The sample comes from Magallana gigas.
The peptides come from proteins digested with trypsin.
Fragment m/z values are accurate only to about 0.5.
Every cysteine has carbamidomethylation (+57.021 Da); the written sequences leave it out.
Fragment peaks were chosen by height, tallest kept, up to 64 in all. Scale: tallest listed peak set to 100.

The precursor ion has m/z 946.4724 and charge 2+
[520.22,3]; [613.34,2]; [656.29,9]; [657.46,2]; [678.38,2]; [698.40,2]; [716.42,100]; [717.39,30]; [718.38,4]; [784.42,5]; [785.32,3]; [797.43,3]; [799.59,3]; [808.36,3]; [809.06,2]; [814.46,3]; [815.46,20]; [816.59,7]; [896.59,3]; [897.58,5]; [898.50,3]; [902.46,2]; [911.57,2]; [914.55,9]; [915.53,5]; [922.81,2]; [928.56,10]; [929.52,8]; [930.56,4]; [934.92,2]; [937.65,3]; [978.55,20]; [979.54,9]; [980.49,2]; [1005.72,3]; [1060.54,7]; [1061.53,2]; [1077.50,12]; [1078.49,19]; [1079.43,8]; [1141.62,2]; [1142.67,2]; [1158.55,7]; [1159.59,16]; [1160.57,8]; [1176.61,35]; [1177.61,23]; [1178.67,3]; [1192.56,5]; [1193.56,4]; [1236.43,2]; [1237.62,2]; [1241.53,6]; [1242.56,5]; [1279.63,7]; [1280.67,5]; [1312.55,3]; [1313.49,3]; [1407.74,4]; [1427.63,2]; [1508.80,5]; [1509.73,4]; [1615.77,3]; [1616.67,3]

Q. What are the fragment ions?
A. 716.42 y6, 1176.61 b11, 717.39 y6 M+1, 1177.61 b11 M+1, 978.55 y8, 815.46 y7 or b8, 1159.59 b11-NH3, 1077.50 y9 or b10, 979.54 y8 M+1, 914.55 b9, 1160.57 b11-NH3 M+1, 1158.55 b11-H2O, 1279.63 y11, 1280.67 y11 M+1, 915.53 b9 M+1, 1508.80 y13, 1192.56 y10, 1509.73 y13 M+1, 1193.56 y10 M+1, 1407.74 y12, 937.65 parent-H2O 2+, 896.59 b9-H2O, 1616.67 b15, 520.22 y4, 613.34 b6, 698.40 y6-H2O

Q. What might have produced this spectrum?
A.
* VGNITQSDVYVPVDETR 99%

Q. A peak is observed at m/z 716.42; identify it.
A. The annotation at m/z 716.42 is y6, which stands for the last 6 residues (PVDETR), charge 1+.

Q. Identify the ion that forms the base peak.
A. Assignment for m/z 716.42: y6, i.e. the last 6 residues (PVDETR), charge 1+.